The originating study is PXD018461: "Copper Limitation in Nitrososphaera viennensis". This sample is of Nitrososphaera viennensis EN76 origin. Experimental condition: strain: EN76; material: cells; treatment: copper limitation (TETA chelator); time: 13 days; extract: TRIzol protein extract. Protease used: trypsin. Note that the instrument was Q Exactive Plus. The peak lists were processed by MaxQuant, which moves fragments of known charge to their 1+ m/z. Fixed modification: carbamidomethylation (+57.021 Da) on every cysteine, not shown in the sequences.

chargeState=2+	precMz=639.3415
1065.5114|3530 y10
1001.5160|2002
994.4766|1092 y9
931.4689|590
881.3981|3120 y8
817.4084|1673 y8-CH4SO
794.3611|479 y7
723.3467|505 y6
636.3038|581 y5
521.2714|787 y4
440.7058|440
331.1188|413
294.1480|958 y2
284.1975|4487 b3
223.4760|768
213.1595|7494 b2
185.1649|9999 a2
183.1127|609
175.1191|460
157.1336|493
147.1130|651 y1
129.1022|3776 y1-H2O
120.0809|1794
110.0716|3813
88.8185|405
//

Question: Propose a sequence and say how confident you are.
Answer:
1. IVALSASDNLM(ox)K - very high, 99%